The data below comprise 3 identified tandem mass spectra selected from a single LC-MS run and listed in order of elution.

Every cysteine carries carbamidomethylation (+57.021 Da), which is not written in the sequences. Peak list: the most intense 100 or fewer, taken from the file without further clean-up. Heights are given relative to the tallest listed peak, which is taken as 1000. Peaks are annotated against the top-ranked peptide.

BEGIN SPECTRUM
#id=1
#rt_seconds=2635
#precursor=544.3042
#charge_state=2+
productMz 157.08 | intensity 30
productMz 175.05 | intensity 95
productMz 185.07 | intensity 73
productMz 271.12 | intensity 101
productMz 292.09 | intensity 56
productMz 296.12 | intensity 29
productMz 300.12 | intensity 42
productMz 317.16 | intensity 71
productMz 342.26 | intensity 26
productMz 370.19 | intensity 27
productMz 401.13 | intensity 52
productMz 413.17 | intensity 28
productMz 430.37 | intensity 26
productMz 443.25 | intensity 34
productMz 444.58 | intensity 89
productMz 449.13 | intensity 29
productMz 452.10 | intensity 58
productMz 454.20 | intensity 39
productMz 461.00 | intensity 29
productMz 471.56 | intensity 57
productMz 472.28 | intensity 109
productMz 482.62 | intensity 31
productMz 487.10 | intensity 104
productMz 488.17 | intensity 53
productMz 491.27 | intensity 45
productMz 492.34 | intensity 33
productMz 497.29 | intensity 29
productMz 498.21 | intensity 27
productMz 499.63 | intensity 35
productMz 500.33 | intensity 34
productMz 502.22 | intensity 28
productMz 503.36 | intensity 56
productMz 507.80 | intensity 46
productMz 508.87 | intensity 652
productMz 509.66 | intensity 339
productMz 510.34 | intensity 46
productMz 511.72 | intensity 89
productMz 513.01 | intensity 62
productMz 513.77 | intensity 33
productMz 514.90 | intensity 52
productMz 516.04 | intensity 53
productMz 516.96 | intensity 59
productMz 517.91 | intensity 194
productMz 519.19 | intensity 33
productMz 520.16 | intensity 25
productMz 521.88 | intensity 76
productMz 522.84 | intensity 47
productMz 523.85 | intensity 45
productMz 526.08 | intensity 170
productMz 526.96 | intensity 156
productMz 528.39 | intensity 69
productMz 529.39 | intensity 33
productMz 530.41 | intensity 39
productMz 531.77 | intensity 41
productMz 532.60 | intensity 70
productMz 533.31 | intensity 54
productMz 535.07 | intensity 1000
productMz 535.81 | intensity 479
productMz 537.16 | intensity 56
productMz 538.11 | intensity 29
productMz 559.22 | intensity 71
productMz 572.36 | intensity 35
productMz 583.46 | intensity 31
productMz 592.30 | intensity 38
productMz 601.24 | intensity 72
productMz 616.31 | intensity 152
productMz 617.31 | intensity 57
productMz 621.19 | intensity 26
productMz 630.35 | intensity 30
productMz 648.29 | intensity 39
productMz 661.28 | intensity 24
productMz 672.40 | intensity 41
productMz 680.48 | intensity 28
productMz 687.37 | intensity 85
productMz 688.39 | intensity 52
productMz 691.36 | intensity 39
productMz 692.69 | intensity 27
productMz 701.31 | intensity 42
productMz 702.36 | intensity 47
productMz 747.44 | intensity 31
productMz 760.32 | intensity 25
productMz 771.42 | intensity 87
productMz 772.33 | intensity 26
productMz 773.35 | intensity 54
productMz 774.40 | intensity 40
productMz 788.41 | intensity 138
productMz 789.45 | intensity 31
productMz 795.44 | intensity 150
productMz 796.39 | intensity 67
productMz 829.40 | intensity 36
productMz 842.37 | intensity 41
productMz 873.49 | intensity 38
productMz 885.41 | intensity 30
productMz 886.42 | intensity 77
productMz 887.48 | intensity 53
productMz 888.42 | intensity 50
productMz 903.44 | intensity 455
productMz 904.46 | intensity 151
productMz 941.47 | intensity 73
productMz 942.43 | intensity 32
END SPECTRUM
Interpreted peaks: y3 +GLK 317.16 | y5 +GL 487.10 | y6 +E 616.31 | y7 +A 687.37 | y8 +T 788.41 | y9 +D 903.44 | y10 2+ +L 508.87 | b2 +AL 185.07 | b4 +DT 401.13 | b5 +A 472.28 | b6 +E 601.24 | b10 941.47 | y9-H2O 885.41 | y9-NH3 886.42 | b5-H2O 454.20 | a2 157.08 | b8 or y8-NH3 771.42 | prec-H2O 2+ 535.07 | y6 13C 617.31 | y8 13C 789.45 | y9-NH3 13C 887.48 | y9 13C 904.46 | b10 13C 942.43
Interpretation: ALDTAEGLGLK
Certainty: 0.99
Formula: C47H82N12O17
Calculated mass: 1086.5921 Da

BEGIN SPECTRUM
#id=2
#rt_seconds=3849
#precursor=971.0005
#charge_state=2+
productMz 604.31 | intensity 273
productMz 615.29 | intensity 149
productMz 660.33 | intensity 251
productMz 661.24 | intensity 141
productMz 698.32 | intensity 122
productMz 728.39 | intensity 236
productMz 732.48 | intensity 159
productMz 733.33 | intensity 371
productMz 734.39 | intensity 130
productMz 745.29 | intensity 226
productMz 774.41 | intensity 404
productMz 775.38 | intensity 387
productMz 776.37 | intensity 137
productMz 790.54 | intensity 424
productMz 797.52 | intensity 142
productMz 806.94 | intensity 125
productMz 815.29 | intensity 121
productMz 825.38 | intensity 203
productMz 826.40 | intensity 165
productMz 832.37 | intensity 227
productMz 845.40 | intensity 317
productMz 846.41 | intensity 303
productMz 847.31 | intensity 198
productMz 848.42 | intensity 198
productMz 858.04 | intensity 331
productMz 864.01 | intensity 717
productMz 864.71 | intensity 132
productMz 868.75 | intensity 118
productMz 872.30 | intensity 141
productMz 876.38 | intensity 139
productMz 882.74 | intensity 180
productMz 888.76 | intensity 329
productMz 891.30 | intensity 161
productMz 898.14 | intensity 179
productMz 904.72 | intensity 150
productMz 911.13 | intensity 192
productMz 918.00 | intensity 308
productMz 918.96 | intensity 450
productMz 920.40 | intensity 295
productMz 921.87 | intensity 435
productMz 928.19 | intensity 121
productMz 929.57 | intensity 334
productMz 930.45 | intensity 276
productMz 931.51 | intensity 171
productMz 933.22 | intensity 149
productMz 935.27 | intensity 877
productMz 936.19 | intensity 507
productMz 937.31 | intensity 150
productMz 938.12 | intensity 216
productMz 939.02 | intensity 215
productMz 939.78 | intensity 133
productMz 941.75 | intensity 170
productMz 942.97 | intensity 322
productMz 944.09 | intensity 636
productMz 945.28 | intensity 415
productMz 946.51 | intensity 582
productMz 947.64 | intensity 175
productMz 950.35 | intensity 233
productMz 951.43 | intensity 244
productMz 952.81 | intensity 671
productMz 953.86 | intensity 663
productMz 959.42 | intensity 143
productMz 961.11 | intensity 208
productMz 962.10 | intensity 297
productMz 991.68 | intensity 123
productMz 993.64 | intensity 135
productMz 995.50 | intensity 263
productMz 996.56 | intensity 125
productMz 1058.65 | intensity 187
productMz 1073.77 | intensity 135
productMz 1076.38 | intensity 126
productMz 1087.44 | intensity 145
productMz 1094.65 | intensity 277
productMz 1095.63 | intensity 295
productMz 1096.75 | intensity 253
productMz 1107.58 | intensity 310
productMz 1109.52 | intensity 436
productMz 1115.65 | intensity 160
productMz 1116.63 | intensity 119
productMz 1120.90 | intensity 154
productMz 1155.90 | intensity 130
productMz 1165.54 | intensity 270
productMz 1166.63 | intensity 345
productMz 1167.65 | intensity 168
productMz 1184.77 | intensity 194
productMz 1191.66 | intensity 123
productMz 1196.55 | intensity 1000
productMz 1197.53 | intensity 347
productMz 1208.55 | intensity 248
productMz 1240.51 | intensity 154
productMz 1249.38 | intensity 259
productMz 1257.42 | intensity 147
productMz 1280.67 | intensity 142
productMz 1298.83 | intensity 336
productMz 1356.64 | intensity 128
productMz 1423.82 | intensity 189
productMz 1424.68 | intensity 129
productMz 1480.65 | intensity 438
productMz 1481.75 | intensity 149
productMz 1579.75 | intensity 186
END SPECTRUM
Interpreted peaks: y5 604.31 | y6 +E 733.33 | y7 +V 832.37 | y8 +N 946.51 | y9 +Y 1109.52 | y10 +S 1196.55 | y12 +NL 1423.82 | y13 +G 1480.65 | y14 +V 1579.75 | y14 2+ 790.54 | y15 2+ +F 864.01 | y16 2+ +L 920.40 | b7 745.29 | b9 +SY 995.50 | b11 +NV 1208.55 | b6-NH3 615.29 | b7-NH3 728.39 | prec-H2O 2+ 962.10 | y6 13C 734.39 | y8 13C 947.64 | b9 13C 996.56 | y10 13C 1197.53 | y12 13C 1424.68 | y13 13C 1481.75
Interpretation: TLFVGNLSYNVETEQVK
Certainty: 0.99
Formula: C87H137N21O29
Calculated mass: 1939.9891 Da

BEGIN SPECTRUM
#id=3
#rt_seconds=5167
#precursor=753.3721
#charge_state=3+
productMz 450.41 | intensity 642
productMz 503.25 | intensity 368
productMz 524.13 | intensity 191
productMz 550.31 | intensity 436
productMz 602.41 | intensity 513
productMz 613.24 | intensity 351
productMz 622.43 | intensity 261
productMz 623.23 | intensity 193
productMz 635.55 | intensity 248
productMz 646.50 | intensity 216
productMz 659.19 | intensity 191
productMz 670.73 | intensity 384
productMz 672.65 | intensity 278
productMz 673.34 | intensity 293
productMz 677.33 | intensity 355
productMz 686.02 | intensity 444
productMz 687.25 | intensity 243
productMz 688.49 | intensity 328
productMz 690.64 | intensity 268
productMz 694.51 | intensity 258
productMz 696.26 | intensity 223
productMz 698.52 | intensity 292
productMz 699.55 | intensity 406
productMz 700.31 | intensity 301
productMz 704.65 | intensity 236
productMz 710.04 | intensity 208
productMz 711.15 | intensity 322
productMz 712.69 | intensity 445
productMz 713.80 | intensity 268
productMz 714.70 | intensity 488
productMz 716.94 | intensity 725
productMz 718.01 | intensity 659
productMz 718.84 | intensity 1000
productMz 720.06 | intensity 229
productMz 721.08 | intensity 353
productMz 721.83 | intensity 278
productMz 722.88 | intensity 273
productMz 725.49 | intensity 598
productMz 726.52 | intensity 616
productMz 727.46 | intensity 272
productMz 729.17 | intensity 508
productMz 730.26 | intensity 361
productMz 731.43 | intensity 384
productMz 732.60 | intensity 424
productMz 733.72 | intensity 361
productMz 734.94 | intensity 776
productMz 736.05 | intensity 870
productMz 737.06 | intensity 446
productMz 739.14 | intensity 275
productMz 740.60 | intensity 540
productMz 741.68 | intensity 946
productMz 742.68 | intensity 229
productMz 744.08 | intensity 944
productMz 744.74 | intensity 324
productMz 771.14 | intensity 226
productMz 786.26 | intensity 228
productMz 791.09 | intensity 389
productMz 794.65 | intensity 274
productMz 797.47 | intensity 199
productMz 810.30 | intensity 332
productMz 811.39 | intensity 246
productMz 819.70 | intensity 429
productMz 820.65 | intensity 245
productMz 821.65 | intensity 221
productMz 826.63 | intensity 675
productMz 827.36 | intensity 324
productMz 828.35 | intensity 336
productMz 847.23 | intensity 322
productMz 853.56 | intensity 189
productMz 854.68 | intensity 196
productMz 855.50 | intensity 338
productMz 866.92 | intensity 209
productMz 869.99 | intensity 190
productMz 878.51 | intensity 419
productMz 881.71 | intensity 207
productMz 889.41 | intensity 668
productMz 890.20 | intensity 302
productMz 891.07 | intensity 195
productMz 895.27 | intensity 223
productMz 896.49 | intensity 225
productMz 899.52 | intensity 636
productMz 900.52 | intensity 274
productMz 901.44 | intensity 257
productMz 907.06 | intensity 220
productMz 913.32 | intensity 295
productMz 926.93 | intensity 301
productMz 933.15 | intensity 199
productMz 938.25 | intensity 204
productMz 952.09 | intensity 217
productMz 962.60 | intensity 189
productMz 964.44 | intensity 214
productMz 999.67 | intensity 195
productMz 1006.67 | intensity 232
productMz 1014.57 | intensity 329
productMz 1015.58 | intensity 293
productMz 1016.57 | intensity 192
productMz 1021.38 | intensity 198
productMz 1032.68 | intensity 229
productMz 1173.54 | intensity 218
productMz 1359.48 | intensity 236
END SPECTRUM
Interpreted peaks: y5 503.25 | y6 +V 602.41 | y9 +PSL 899.52 | y10 +D 1014.57 | y13 2+ +PYA 673.34 | y14 2+ +S 716.94 | b5 550.31 | b8 +FES 913.32 | b10 +PY 1173.54 | b12 +AD 1359.48 | b13 2+ +P 729.17 | b16 2+ +SLV 878.51 | b17 2+ +G 907.06 | b18-H2O 2+ 962.60 | y9 13C 900.52
Interpretation: FTMGLFESPYADPSLVGELGK
Certainty: 0.90
Formula: C104H156N22O32S
Calculated mass: 2257.0977 Da

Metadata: Proteins were proteolysed with trypsin. The fragmentation method was CID. Fragment m/z values are accurate only to about 0.5.